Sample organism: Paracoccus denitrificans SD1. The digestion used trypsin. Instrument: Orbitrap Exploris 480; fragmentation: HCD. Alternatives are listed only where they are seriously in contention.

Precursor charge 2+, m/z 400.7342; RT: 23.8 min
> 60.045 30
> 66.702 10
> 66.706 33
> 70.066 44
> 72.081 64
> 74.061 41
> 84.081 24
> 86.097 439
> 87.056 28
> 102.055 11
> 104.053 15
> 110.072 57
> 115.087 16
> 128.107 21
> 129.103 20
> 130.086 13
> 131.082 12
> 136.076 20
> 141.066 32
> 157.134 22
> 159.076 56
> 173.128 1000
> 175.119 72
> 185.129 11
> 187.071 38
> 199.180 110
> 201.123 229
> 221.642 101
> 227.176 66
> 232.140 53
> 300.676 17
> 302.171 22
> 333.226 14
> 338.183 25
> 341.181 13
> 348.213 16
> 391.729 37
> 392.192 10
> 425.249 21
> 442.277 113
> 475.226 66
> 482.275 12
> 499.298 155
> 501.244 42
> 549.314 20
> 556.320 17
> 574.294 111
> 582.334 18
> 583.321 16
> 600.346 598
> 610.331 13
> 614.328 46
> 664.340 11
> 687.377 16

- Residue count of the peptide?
  8 residues.

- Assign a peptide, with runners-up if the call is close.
  SITGPGLR (0.98)

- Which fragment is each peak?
  60.045 a1 | 70.066 imm. P | 74.061 imm. T | 86.097 imm. L/I | 131.082 internal TG-CO | 141.066 internal TG-H2O | 159.076 internal TG | 173.128 a2 | 175.119 y1 | 201.123 b2 | 221.642 y4++ | 300.676 y6++ | 302.171 b3 | 341.181 b4-H2O | 348.213 y7-H2O++ | 391.729 p-H2O++ | 425.249 y4-NH3 | 442.277 y4 | 482.275 y5-NH3 | 499.298 y5 | 582.334 y6-H2O | 583.321 y6-NH3 | 600.346 y6

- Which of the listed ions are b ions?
  b2 and b3.

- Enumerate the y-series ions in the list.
  y1, y4, y5 and y6.